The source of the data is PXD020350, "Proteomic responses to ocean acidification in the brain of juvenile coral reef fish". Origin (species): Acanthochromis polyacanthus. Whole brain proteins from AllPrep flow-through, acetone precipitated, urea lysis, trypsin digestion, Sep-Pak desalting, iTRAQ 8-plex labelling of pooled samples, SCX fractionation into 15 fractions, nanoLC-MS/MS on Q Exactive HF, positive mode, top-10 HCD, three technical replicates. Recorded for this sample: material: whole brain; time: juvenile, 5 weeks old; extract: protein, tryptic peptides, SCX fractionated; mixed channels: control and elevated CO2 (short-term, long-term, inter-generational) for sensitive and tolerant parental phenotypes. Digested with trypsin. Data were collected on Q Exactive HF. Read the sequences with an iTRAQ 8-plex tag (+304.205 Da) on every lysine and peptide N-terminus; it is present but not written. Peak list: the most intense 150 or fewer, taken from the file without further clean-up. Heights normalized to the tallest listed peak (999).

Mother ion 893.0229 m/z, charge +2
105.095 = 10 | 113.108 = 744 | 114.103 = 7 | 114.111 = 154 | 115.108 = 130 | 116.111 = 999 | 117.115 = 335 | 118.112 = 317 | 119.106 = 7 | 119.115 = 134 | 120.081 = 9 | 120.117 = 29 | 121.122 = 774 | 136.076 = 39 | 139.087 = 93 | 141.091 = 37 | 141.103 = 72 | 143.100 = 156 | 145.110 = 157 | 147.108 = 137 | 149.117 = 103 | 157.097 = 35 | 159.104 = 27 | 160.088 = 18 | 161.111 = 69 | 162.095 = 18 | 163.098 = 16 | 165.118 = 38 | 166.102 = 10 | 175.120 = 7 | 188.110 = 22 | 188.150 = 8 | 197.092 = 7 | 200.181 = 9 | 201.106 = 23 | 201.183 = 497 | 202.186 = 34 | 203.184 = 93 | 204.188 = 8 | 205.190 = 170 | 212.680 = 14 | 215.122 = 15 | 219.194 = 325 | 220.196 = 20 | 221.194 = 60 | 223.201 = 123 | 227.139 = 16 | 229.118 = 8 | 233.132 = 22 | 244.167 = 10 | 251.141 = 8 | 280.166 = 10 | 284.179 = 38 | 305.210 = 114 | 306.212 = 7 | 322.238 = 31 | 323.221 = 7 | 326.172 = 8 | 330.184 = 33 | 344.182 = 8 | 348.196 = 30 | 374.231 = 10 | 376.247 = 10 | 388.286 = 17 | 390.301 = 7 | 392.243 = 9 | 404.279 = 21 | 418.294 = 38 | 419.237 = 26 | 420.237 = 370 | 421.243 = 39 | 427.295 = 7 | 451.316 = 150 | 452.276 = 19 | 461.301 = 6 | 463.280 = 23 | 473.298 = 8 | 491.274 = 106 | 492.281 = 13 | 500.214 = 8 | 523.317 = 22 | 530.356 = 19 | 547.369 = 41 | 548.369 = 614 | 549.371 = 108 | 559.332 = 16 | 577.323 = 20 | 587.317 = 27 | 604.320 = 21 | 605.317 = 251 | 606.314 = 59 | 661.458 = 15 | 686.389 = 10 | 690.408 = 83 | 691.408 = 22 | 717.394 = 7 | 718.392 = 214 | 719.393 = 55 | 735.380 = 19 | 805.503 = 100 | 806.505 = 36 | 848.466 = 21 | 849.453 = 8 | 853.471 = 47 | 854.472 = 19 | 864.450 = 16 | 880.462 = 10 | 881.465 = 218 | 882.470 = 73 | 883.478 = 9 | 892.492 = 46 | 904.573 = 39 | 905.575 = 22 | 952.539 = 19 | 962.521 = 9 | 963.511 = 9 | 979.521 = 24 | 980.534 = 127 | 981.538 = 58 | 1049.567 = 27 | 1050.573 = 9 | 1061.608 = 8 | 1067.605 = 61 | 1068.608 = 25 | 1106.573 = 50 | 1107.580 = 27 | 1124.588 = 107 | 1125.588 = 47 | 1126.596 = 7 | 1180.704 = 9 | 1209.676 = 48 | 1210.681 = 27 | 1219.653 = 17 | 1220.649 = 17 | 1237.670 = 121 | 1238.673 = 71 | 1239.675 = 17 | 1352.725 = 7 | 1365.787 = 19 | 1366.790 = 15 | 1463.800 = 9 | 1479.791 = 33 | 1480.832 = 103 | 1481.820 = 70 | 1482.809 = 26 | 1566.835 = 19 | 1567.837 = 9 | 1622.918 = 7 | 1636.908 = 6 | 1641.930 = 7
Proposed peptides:
1) DANLYVSGLPK 99%
Mods: only the fixed ones
Cleavages seen: 9 of 10
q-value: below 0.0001
Assignments:
116.111  reporter ion
121.122  reporter ion
113.108  reporter ion
548.369  y(2)
420.237  b(1)
117.115  reporter ion
118.112  reporter ion
605.317  b(3)
881.465  b(5)
718.392  b(4)
114.111  reporter ion
451.316  y(1)
119.115  reporter ion
115.108  reporter ion
980.534  b(6)
1237.670  b(9)
305.210  tag ion
549.371  y(2) isotope
1124.588  b(8)
491.274  b(2)
805.503  y(5)
690.408  a(4)
882.470  b(5) isotope
1238.673  b(9) isotope
981.538  b(6) isotope
719.393  b(4) isotope
1106.573  b(8)-18
1209.676  a(9)
1125.588  b(8) isotope
853.471  a(5)
904.573  y(6)
136.076  imm Y
421.243  b(1) isotope
806.505  y(5) isotope
120.117  reporter ion
1049.567  b(7)-18
1210.681  a(9) isotope
1107.580  b(8)-18 isotope
463.280  a(2)
905.575  y(6) isotope
691.408  a(4) isotope
577.323  a(3)
530.356  y(2)-18
854.472  a(5) isotope
1365.787  y(10)
952.539  a(6)
1220.649  b(9)-17
1239.675  b(9) 2nd isotope
1219.653  b(9)-18
864.450  b(5)-17
1366.790  y(10) isotope
661.458  y(3)
492.281  b(2) isotope
1050.573  b(7)-18 isotope
962.521  b(6)-18
392.243  a(1)
1180.704  y(8)
883.478  b(5) 2nd isotope
963.511  b(6)-17
306.212  tag ion isotope
114.103  reporter ion
119.106  reporter ion
1126.596  b(8) 2nd isotope